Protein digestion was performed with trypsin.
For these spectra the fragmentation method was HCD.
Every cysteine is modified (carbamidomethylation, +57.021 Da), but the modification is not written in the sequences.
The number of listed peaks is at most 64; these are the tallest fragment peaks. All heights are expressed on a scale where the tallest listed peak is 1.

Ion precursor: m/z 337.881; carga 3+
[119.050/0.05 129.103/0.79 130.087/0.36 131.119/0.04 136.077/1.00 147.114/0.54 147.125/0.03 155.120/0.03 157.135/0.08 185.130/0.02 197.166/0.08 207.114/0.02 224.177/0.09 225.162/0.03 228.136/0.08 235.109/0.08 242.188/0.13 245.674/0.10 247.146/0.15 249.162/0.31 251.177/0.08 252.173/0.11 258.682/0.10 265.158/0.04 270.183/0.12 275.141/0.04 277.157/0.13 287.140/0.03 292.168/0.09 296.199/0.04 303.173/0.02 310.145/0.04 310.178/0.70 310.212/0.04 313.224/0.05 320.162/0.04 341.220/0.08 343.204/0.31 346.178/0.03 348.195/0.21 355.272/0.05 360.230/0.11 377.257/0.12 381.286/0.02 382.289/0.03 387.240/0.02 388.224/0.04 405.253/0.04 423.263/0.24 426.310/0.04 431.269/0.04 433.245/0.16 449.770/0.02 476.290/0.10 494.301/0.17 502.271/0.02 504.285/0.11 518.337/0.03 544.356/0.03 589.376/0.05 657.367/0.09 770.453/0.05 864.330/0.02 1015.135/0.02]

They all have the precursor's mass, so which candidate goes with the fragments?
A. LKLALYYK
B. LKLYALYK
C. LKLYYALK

B

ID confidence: secure
Identified fragments: 136.077 = Y immonium | 129.103 = y1-H2O | 310.178 = y2 | 147.114 = y1 | 130.087 = y1-NH3 | 249.162 = int(LY-CO) | 423.263 = y3 | 348.195 = int(LYA) | 494.301 = y4 | 277.157 = int(LY) | 242.188 = b2 | 476.290 = y4-H2O | 657.367 = y5 | 224.177 = b2-H2O | 292.168 = y2-H2O | 157.135 = int(AL-CO) | 235.109 = int(YA) | 355.272 = b3 | 589.376 = b5 | 770.453 = y6 | 405.253 = y3-H2O | 225.162 = b2-NH3 | 518.337 = b4 | 185.130 = int(AL) | 207.114 = int(YA-CO)